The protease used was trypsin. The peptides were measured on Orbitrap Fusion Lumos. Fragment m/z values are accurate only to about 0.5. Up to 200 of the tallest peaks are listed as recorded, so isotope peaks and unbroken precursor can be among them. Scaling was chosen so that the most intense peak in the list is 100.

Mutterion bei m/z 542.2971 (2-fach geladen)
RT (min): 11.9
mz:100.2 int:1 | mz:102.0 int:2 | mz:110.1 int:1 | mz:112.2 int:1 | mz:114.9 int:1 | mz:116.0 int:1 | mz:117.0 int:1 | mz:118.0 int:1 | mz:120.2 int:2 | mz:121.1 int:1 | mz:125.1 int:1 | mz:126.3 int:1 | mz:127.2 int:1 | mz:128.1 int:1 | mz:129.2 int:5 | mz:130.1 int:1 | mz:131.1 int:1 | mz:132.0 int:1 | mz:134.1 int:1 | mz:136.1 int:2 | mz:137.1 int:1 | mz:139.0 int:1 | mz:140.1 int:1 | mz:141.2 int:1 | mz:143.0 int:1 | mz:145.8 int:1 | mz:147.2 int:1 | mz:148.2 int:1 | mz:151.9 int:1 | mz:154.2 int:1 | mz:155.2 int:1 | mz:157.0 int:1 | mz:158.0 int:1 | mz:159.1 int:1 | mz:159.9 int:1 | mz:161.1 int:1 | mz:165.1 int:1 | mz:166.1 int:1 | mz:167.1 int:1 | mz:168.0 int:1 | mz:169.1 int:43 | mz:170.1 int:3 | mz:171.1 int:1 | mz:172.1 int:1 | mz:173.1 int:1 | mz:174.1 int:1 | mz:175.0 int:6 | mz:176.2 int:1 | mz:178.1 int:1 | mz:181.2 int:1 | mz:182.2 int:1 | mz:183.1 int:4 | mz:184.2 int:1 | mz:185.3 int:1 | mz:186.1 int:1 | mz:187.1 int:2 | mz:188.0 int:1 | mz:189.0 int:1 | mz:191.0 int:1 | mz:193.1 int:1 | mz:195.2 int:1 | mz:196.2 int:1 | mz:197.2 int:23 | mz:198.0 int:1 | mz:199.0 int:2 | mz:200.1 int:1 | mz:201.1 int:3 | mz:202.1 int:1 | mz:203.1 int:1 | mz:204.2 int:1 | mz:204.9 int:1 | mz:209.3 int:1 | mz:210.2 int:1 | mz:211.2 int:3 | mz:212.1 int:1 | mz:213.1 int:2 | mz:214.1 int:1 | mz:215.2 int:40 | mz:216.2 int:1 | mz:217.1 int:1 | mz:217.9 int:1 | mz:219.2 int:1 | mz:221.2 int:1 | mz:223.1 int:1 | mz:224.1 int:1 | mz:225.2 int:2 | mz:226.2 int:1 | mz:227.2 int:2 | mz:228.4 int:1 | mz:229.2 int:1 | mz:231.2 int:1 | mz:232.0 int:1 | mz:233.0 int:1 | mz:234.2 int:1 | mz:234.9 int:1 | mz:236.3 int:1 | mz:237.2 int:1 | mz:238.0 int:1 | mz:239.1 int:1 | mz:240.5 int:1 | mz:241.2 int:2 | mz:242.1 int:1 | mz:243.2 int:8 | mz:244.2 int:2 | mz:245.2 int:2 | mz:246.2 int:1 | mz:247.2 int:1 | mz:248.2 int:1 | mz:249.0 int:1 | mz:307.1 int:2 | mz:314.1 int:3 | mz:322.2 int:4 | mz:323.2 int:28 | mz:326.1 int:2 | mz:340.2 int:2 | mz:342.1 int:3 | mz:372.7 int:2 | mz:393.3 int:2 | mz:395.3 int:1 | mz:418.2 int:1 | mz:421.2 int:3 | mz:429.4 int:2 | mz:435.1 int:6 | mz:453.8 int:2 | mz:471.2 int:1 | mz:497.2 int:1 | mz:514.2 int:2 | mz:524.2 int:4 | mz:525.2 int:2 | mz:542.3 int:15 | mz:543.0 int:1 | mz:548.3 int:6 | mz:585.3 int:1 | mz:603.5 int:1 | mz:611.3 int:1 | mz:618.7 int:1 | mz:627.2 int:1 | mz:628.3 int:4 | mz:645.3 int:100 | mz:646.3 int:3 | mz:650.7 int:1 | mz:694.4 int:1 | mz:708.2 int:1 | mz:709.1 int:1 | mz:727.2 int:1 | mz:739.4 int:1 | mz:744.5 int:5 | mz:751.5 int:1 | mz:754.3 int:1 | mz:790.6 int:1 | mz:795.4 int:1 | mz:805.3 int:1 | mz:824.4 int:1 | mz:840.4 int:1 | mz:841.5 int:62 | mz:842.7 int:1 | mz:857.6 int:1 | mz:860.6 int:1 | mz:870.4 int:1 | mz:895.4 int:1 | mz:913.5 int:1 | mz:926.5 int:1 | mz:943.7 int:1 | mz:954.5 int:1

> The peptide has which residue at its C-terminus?
Residue: arginine (R).

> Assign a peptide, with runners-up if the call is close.
EIPVPLMER
Certainty: confident, 99%

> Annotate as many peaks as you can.
y1: 175.0
a2: 215.2
b2: 243.2
y5-H2O 2+: 314.1
b3-H2O: 322.2
y5 2+ or b3-NH3: 323.2
y3: 435.1
y4: 548.3
y5-NH3: 628.3
y5: 645.3
y5 13C: 646.3
y6: 744.5
y7: 841.5

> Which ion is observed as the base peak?
The ion y5 gives the peak at m/z 645.3; it corresponds to the last 5 residues (PLMER), charge 1+.

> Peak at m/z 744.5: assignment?
Peak m/z 744.5 -> y6: the last 6 residues (VPLMER), charge 1+.

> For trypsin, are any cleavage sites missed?
Zero.

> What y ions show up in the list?
y1, y3, y4, y5, y6 and y7.